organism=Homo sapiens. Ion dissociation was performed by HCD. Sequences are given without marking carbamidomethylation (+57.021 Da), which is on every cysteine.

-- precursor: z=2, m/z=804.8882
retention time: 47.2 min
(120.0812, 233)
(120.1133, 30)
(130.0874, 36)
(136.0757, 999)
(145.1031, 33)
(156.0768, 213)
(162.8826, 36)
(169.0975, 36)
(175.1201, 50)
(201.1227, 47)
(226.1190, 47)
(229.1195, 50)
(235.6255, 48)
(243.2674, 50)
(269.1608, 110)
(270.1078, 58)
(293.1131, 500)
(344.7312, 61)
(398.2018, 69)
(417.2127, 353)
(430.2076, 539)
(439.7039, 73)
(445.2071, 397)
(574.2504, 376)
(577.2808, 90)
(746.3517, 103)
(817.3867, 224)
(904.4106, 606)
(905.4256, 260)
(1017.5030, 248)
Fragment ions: y1 (156.0768), y2 (269.1608), y3 (398.2018), y6 (746.3517), y7 (817.3867), y8 (904.4106), y9 (1017.5030), b4-NH3 (445.2071), b5-NH3 (574.2504), int LS (201.1227), int YE (293.1131), imm. F (120.0812), imm. Y (136.0757)
Match: QGLYELSASNFELH via the M+1 peak
Confidence: fairly high
Chemical formula: C72H106N18O24; Monoisotopic mass: 1606.7627 Da; Matched intensity: 69%; Backbone bonds with an ion: 7 of 13; From protein: Thioredoxin domain-containing protein 5 (TXNDC5, Q8NBS9); Organism: Homo sapiens